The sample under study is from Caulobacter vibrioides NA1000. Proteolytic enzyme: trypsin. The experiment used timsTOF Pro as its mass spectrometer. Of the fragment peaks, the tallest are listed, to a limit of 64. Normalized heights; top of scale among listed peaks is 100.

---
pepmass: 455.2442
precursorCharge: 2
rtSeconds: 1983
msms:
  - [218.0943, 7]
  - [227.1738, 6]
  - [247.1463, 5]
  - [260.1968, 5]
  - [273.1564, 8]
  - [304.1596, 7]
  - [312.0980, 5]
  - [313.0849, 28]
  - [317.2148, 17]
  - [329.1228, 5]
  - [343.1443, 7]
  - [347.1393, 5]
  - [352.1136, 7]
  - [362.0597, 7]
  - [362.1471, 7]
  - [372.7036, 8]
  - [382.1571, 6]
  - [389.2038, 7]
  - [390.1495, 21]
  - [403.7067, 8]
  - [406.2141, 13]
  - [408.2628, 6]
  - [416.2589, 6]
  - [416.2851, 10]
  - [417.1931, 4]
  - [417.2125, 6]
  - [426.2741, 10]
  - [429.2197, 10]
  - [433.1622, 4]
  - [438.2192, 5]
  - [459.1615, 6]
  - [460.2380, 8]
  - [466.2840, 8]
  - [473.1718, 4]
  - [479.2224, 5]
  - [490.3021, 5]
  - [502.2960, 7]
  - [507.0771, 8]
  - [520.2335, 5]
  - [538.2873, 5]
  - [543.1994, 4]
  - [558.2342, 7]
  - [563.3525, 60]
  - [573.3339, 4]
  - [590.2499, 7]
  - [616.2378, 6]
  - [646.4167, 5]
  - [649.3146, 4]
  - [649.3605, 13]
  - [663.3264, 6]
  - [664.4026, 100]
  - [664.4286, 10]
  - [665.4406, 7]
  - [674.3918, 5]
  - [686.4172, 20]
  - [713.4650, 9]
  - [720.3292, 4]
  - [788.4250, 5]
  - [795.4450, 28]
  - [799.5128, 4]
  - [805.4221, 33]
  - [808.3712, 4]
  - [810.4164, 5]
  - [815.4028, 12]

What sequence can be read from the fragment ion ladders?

Precursor m/z = 455.2442, charge = 2+, neutral mass = 908.474 Da.

y fragments, read from the C-terminus, starting with one water and one proton (19.018):
y2 260.1968: +241.1790 = a mass that would fit K + L/I
y3 317.2148: +57.0180 = G
y4 416.2851: +99.0703 = V
y5 563.3525: +147.0674 = F
y6 664.4026: +101.0501 = T
y7 795.4450: +131.0424 = M
What is left from the last y ion to MH+: 114.04 = N

Putting the steps together: NMTFVG<241.1790>. This is not a full sequence.

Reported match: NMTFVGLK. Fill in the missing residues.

241.1790 = LK (calculated 241.179)
Its calculated mass is 908.479 Da, and the precursor gives 908.474.

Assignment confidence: almost certain, 99%
Fragment assignments: 664.4026 y6 | 563.3525 y5 | 795.4450 y7 | 317.2148 y3 | 416.2851 y4 | 218.0943 a2 | 347.1393 b3 | 329.1228 b3-H2O | 260.1968 y2